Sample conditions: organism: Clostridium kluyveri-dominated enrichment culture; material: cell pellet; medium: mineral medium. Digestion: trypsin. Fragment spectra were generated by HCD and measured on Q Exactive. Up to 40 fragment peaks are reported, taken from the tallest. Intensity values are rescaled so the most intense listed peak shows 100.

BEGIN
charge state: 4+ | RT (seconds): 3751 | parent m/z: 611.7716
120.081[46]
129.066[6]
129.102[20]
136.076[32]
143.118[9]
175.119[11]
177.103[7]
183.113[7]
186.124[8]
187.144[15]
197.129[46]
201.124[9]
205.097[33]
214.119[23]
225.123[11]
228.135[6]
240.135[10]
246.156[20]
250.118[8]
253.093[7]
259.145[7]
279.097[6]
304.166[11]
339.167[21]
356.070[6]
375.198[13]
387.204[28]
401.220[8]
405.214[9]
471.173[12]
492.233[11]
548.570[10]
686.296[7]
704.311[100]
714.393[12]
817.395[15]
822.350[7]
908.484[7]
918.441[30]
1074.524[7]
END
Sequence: (pyro)-QLNYDAIHDTVHEM(ox)C(cam)KDEAR
Assignment confidence: 90%
Formula: C101H154N30O37S2; Precursor mass error: +1.6 ppm; Explained intensity: 26%; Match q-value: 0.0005; Observed mass: 2443.057 Da
Fragment ions: 175.119: y1, 246.156: y2, 375.198: y3, 822.350: y13^2, 548.570: y13^3, 225.123: b2, 339.167: b3, 197.129: a2, 136.076: immonium Y